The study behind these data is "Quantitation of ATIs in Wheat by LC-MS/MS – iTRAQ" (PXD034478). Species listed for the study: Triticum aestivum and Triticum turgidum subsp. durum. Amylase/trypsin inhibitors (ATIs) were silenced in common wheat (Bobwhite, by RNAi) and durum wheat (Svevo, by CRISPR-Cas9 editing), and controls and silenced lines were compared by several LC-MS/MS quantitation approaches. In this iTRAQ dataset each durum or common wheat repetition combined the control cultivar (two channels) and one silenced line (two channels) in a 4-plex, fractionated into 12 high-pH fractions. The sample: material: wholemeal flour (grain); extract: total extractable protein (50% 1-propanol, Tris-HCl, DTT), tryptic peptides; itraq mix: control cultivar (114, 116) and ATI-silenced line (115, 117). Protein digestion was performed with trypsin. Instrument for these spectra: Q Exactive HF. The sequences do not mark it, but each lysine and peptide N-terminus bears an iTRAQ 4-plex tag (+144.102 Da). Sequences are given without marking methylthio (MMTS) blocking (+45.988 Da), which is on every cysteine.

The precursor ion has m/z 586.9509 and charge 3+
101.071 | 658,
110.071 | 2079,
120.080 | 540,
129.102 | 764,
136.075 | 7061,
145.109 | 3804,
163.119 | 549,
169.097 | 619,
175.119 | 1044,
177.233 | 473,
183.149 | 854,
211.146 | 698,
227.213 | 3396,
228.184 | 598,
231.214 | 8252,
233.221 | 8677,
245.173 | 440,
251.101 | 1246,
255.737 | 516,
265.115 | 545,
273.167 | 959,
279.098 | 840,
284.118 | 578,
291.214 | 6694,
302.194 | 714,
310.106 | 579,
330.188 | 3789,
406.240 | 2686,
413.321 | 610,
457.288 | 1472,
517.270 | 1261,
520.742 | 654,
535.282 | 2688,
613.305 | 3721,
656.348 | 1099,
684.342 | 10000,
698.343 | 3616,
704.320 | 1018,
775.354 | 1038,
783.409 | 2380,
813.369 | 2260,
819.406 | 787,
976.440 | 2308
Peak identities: {"101.071": "immonium Q", "136.075": "immonium Y", "145.109": "whole tag", "251.101": "internal YD-28", "279.098": "internal YD", "291.214": "y1", "302.194": "a2", "330.188": "b2", "406.240": "y2", "517.270": "y3-18", "535.282": "y3", "613.305": "b5", "656.348": "a6", "684.342": "b6", "698.343": "y4", "783.409": "b7", "813.369": "y5", "976.440": "y6"}
Best candidate: GQPEGAVYDYEDK
Probability: 99%
Competing matches: n/a
Modified residues: only the fixed ones
Calculated monoisotopic mass: 1757.8352 Da
Intensity explained: 60%
Neutral mass: 1757.831 Da
Order not shown by the fragments: G1-Q2, P3-G5